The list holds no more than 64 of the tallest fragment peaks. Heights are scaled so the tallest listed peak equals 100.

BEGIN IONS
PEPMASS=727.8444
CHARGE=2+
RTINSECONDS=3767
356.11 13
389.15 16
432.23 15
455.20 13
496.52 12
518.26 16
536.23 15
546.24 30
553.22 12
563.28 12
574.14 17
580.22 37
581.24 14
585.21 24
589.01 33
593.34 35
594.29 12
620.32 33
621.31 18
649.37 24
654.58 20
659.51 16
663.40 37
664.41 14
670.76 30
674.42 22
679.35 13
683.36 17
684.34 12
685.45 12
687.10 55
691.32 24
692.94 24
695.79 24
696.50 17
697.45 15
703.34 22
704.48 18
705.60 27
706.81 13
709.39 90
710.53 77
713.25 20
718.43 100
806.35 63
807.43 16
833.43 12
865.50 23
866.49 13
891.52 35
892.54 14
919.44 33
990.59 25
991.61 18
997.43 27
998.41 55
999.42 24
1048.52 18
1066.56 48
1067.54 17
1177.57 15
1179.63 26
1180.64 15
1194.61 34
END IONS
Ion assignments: 389.15: b3 | 518.26: b4-H2O | 536.23: b4 | 649.37: b5 | 654.58: y11^2 | 691.32: y6 | 806.35: y7 | 807.43: y7+i | 919.44: y8 | 1048.52: y9-H2O | 1066.56: y9 | 1067.54: y9+i | 1177.57: y10-NH3 | 1194.61: y10
Sequences that fit:
* M(+15.99)IQFIDEQTDAK 0.95
Precursor error: -1.1 ppm | Intensity explained: 22% | Bond coverage: 6 of 11 | Taxon: Thermaerobacillus caldiproteolyticus | Order not fixed by the main ion series: E7-K12

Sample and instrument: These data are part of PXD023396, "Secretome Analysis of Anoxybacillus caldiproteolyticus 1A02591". The origin of the sample is Thermaerobacillus caldiproteolyticus. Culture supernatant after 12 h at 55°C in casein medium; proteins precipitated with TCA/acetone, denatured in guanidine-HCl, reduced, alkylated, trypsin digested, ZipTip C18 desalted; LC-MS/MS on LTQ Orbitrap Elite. Recorded for this sample: strain: 1A02591; material: culture supernatant (secretome); medium: casein medium (0.3% casein, 0.2% yeast extract, artificial seawater, pH 7.5); time: 12 h growth at 55°C; extract: TCA/acetone precipitated proteins, trypsin digest; genome: JAEILW000000000. The protein sample was treated with trypsin for digestion. Spectra were recorded on LTQ Orbitrap Elite using CID fragmentation. The fragment scans are low resolution (about ±0.5 m/z).